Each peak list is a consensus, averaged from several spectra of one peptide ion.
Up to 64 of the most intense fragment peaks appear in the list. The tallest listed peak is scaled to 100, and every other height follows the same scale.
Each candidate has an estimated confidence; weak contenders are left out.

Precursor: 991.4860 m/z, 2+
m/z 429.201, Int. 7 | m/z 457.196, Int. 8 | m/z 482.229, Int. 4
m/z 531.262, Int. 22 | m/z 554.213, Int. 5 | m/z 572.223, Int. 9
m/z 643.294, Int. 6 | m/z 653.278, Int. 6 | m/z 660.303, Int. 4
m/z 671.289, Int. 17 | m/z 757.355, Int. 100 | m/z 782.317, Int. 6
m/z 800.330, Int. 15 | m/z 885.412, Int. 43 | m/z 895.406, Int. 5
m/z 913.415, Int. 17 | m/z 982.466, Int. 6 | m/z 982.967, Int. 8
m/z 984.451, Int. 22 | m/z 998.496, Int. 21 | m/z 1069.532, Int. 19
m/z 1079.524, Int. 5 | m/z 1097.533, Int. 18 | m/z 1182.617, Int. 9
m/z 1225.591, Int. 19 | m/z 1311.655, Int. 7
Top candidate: GGDGGIDVELALQPEPMQR - 99%
Modifications: none
Elemental formula: C83H136N24O30S
Monoisotopic mass: 1980.9575 Da
Order not fixed by the main ion series: G1-I6, P16-R19
Ion assignments: 757.355 is y6; 885.412 is y7; 531.262 is y4; 984.451 is b11; 998.496 is y8; 1225.591 is b13; 1069.532 is y9; 1097.533 is b12; 671.289 is b8; 913.415 is b10; 800.330 is b9; 572.223 is b7; 1182.617 is y10; 457.196 is b6; 982.967 is precursor-NH3(2+); 1311.655 is y11; 429.201 is a6; 982.466 is precursor-H2O(2+); 643.294 is a8; 653.278 is b8-H2O; 782.317 is b9-H2O; 895.406 is b10-H2O; 554.213 is b7-H2O; 1079.524 is b12-H2O; 660.303 is y5

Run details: The sample is from Zea mays. Fragment ions were generated by CID.